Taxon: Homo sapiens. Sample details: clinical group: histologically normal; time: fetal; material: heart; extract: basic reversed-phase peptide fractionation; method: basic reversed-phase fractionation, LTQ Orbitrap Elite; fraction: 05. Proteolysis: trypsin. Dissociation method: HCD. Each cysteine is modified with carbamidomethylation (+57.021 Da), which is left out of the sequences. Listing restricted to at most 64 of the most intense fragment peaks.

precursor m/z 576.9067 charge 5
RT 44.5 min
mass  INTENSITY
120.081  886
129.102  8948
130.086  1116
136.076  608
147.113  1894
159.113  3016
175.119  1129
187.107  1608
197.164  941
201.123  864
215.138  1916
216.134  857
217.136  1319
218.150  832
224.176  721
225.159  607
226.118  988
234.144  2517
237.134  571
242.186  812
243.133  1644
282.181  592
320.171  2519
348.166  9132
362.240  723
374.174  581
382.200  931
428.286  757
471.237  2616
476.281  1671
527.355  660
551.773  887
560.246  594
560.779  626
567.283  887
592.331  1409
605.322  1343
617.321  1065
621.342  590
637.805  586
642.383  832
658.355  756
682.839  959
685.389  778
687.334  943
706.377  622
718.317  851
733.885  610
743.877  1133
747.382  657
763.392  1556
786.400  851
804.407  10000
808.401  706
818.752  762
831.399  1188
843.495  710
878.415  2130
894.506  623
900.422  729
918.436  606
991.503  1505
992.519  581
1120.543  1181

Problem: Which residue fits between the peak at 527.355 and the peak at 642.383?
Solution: The spacing comes out at 115.028. That corresponds to aspartate (D), residue mass 115.027.

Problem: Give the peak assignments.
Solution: y(1) = 147.113, y(2) = 234.144, y(3) = 362.240, y(4) = 476.281, y(5) = 605.322, y(6) = 706.377, y(7) = 763.392, y(7)^2 = 382.200, y(8) = 878.415, y(9) = 991.503, y(10) = 1120.543, y(10)^2 = 560.779, y(11)^2 = 617.321, y(12)^2 = 682.839, b(2) = 242.186, b(4) = 428.286, b(5) = 527.355, b(6) = 642.383, b(11)^2 = 621.342, b(12)^2 = 685.389, y(1)-H2O = 129.102, y(1)-NH3 = 130.086, y(2)-H2O = 216.134, y(10)-H2O^2 = 551.773, b(2)-H2O = 224.176, b(2)-NH3 = 225.159, internal MIE = 374.174, imm F = 120.081

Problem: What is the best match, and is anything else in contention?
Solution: KLSVVDQEKVDKFMIELDGTENKSK (0.99)

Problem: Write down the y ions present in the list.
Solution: y1, y2, y3, y4, y5, y6, y7, y8, y9, y10, y11 and y12.

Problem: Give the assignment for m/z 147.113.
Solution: What appears at m/z 147.113 is y(1), namely the last residue (K), charge 1+.

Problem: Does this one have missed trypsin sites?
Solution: The sequence shows 4: after K1, K9, K12 and K23.